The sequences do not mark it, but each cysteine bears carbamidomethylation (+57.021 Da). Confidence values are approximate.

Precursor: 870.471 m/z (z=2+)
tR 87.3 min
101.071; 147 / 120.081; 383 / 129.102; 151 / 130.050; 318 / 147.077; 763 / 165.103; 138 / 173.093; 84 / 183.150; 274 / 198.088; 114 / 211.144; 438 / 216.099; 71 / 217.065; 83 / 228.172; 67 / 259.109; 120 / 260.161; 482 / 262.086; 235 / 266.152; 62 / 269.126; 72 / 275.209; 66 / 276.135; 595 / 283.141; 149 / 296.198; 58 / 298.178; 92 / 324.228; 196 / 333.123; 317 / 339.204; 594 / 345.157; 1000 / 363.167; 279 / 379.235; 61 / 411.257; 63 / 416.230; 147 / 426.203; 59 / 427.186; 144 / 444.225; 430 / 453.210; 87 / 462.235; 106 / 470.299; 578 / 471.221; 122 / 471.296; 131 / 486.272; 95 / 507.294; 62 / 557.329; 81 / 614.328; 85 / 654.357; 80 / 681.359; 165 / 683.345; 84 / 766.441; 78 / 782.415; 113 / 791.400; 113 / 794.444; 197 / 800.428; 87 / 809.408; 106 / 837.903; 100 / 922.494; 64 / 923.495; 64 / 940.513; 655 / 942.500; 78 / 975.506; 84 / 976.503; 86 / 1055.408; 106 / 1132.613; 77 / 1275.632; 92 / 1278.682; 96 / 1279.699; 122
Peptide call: FQSVPIQPGQTSPLLQ
Confidence: 0.99
PTMs: none
Elemental formula: C79H126N20O24
Explained intensity: 69%
Bonds covered: 8 of 15
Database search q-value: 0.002
Source protein: Clathrin heavy chain (AXG93_2402s1260, A0A176VTJ1)
Protein positions: 414-429
Measured neutral mass: 1738.927 Da
Order not fixed by the main ion series: F1-Q2, P5-Q7, P8-T11, P13-L14
Annotation:
mz,ion
101.071,Imm-Q
120.081,Imm-F
130.050,y1-NH3
147.077,y1
183.150,internal PI-CO
198.088,internal QS-H2O
211.144,internal PI
216.099,internal QS
259.109,b2-NH3
260.161,y2
276.135,b2
283.141,internal QPG
298.178,internal SPL
324.228,internal PLL
339.204,internal PIQ
345.157,b3-H2O
363.167,b3
444.225,b4-H2O
462.235,b4
470.299,y4
471.221,internal PGQTS
557.329,y5
654.357,b6-H2O
782.415,b7-H2O
800.428,b7
922.494,y9-H2O
923.495,y9-H2O isotope
940.513,y9

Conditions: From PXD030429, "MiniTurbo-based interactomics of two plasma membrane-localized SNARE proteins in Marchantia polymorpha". The sample was taken from Marchantia polymorpha. Proteins were cut into peptides with trypsin. Spectra from Q Exactive, fragmentation method HCD.